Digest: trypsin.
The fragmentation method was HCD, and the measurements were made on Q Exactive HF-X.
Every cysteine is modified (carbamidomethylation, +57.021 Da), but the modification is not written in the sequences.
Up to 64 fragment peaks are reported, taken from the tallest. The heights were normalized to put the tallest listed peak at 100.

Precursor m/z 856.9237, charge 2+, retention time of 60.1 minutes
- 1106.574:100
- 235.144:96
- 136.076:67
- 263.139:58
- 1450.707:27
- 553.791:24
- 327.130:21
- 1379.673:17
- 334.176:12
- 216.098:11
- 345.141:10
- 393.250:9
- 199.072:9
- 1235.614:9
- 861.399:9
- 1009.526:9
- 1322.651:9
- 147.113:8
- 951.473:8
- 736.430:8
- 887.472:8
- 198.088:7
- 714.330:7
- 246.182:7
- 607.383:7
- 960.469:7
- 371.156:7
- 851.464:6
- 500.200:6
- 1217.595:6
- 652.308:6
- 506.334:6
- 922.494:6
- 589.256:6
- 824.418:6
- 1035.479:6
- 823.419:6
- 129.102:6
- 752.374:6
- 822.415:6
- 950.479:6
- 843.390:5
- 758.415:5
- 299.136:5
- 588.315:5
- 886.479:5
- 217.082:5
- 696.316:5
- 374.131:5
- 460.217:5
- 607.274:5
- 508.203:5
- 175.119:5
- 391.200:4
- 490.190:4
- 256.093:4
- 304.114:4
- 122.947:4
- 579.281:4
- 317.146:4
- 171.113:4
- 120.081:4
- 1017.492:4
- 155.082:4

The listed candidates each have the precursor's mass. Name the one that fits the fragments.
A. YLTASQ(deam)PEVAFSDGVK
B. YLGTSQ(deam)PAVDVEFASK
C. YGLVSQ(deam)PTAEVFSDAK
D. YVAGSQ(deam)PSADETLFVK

D fits best. Matches (b and y ions) = 3 for A, 3 for B, 3 for C and 18 for D.

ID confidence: high
Fragment assignments: y1 (147.113) | y2 (246.182) | y3 (393.250) | y4 (506.334) | y5 (607.383) | y6 (736.430) | y8 (922.494) | y9 (1009.526) | y10 (1106.574) | y10²⁺ (553.791) | y11 (1235.614) | y12 (1322.651) | y13 (1379.673) | y14 (1450.707) | b2 (263.139) | b3 (334.176) | b4 (391.200) | b6 (607.274) | y1-H2O (129.102) | y11-H2O (1217.595) | b5-H2O (460.217) | b6-H2O (589.256) | a2 (235.144) | a6 (579.281) | int VA (171.113) | int AGS-H2O (198.088) | int SQ(deam)-H2O (199.072) | int AGS (216.098) | int SQ(deam) (217.082) | int AGSQ(deam) (345.141) | int GSQ(deam)P (371.156) | int PSADE (500.200) | imm(F) (120.081) | imm(Y) (136.076)